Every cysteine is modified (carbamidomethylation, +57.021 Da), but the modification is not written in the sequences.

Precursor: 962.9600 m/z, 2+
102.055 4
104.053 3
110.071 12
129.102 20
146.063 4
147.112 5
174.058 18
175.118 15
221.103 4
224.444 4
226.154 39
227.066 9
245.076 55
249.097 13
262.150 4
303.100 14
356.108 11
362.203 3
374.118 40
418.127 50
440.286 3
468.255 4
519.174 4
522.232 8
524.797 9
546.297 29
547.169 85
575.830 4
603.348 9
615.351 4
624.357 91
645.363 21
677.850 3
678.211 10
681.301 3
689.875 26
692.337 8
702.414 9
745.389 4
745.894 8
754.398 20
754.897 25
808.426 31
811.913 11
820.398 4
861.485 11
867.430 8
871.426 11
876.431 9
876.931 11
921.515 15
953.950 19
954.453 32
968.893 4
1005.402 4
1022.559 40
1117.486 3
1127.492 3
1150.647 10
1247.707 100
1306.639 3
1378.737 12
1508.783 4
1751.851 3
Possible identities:
1. [Acetyl]-MEDEMPKTLYVGNLSR, 0.99
Mods: acetylation on the N-terminus
Chemical formula: C82H133N21O28S2
Precursor mass error: -0.8 ppm
From protein: Cytotoxic granule associated RNA binding protein TIA1 (TIA1, P31483)
Residues: 1-16
Taxon: Homo sapiens
Observed mass: 1923.905 Da
Order not fixed by the main ion series: G12-L14
Assignments: 102.06: imm. E; 104.05: imm. M; 146.06: a1; 174.06: b1; 175.12: y1; 226.15: internal-PK; 227.07: internal-ED-H2O; 245.08: internal-ED; 262.15: y2; 303.10: b2; 356.11: internal-EDE-H2O; 374.12: internal-EDE; 418.13: b3; 440.29: internal-PKTL; 519.17: a4; 546.30: y5; 547.17: b4; 575.83: y10++; 603.35: internal-PKTLY; 615.35: y11-H2O++; 624.36: y11++; 645.36: y6; 678.21: b5; 681.30: b11-H2O++; 689.88: y12++; 702.41: internal-PKTLYV; 745.39: y13-H2O++; 754.40: y13++; 754.90: y13++ iso1; 808.43: y7; 811.91: y14++; 867.43: y15-H2O++; 876.43: y15++; 876.93: y15++ iso1; 921.52: y8; 953.95: parent-H2O++; 954.45: parent-H2O++ iso1; 1022.56: y9; 1117.49: b9; 1150.65: y10; 1247.71: y11; 1378.74: y12; 1751.85: y15

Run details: Species sampled: Homo sapiens. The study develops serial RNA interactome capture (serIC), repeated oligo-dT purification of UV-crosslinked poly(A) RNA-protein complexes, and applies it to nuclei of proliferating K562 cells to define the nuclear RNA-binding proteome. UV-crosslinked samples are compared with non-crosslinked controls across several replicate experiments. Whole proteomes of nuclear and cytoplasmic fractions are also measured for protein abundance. Proteolysis: trypsin. Method used for fragmentation: HCD.